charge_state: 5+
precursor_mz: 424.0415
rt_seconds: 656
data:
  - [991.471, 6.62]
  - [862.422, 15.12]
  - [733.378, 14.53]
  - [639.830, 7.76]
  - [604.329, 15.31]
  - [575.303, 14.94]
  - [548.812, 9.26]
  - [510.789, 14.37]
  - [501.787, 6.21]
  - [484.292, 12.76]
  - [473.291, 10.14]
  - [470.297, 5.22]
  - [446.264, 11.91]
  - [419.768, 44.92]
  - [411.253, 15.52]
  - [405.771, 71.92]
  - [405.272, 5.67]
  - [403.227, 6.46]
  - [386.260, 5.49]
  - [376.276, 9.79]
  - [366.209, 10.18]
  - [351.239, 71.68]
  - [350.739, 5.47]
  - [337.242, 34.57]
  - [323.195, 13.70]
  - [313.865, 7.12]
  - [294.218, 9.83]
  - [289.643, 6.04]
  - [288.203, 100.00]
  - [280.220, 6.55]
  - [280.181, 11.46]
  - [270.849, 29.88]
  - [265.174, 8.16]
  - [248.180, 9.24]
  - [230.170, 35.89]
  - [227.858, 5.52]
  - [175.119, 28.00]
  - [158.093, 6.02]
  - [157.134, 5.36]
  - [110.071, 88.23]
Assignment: [TMT6plex]-K[TMT6plex]NHEEEMK[TMT6plex]DLR (confidence 99%)
PTMs: a TMT 6/10/11-plex tag on the N-terminus, a TMT 6/10/11-plex tag on K1 and a TMT 6/10/11-plex tag on K8 | Theoretical neutral mass: 2115.1715 Da | Mass error: -0.2 ppm | Cleavages seen: 9 of 10 | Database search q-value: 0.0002 | Protein match: Keratin, type I cytoskeletal 10 (KRT10, P13645) | Taxon: Homo sapiens | Precursor neutral mass: 2115.171 Da
Ions assigned:
immonium H: 110.071
y1-17: 158.093
y1: 175.119
whole tag: 230.170
b3^3: 280.181
y2: 288.203
b1^2: 294.218
b4^3: 323.195
b2^2: 351.239
b5^3: 366.209
y3: 403.227
b3-17^2: 411.253
b3^2: 419.768
y5^2: 446.264
int K[TMT6plex]D: 473.291
b4^2: 484.292
y6-18^2: 501.787
y6^2: 510.789
b5^2: 548.812
y7^2: 575.303
b6-18^2: 604.329
y8^2: 639.830
int EMK[TMT6plex]D: 733.378

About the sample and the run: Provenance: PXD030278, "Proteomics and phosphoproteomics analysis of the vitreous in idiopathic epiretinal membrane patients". Material from Homo sapiens was analysed. The sample: material: vitreous humor. The peptides result from digestion with trypsin. Peptides were fragmented with HCD and the spectra were recorded on Orbitrap Exploris 480.